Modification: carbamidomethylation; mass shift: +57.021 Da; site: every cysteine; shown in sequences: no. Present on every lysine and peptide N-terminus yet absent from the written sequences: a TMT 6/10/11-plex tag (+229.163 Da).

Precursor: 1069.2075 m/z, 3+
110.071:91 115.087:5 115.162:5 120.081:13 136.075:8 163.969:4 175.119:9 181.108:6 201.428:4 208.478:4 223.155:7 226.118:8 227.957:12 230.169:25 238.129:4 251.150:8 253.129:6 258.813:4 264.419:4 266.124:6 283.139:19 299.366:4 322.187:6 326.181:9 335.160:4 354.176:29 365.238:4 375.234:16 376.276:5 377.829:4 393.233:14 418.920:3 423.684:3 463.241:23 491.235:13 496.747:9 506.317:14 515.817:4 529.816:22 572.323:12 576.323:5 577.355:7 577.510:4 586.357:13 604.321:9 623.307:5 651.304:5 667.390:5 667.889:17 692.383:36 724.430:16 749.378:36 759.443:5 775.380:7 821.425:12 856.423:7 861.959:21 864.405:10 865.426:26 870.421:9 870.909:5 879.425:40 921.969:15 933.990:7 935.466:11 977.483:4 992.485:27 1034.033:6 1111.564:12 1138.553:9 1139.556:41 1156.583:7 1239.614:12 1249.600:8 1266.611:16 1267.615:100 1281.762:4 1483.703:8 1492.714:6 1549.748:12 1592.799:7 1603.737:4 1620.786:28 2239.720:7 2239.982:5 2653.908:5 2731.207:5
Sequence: INDKEIYLCDSGAQYLDGTTDVTR [99%]
Chemical formula: C132[13C]8H223N33[15N]2O48S
Share of listed intensity explained: 21%
Cleavages seen: 12 of 23
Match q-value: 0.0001
Residues the ladder does not order: I1-D3, K4-E5, C9-D10, S11-G12, A13-Y15, G18-D21, V22-T23
Peak identities: 749.378 = y7, 230.169 = cleaved tag, 529.816 = b5 2+, 861.959 = b10 2+, 667.889 = b7 2+, 724.430 = b8 2+, 375.234 = y3, 586.357 = b6 2+, 572.323 = b3, 864.405 = y8, 175.119 = y1, 1483.703 = y14, 136.075 = Imm-Y, 577.355 = b6-H2O 2+, 933.990 = b12 2+, 977.483 = y9

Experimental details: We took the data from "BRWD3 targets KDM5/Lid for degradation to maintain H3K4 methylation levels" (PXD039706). This sample is of Drosophila melanogaster origin. Conditions of this sample: material: embryos; time: 18-24 h after egg laying; extract: anti-HA immunoprecipitation; mixed conditions: BRWD3-HA IP and Oregon-R control IP, 3 replicates each. For digestion, trypsin was used. Note that the data were acquired on Orbitrap Fusion with HCD fragmentation.